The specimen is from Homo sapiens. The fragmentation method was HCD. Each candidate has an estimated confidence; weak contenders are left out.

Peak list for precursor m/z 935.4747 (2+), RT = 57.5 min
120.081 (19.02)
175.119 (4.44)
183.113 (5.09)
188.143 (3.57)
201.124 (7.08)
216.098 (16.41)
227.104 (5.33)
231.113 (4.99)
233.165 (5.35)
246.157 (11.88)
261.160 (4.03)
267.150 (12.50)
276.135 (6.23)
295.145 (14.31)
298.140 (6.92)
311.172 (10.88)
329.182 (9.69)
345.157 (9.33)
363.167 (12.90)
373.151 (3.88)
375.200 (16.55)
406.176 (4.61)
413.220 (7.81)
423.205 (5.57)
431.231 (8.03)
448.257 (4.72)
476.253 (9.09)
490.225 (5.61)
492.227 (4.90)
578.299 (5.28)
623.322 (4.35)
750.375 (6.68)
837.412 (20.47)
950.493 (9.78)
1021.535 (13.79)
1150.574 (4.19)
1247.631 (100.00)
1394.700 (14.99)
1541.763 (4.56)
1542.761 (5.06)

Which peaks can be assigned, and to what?
175.119 y1, 246.157 y2, 375.200 y3, 490.225 y4, 750.375 y6, 837.412 y7, 950.493 y8, 1021.535 y9, 1150.574 y10, 1247.631 y11, 1394.700 y12, 1541.763 y13, 201.124 b2, 329.182 b3, 476.253 b4, 623.322 b5, 183.113 b2-H2O, 311.172 b3-H2O, 448.257 a4, 216.098 int(SQ), 227.104 int(PE), 233.165 int(FI-CO), 261.160 int(FI), 267.150 int(FF-CO), 276.135 int(QF), 295.145 int(FF), 298.140 int(PEA), 345.157 int(SQF-H2O), 363.167 int(SQF), 423.205 int(QFF), 120.081 immonium F, 1542.761 y13 iso1

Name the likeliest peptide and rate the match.
LSQFFPEAISFIDEAR
Match confidence: confident, 99%
Other contenders: -

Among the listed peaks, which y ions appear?
y1, y2, y3, y4, y6, y7, y8, y9, y10, y11, y12 and y13.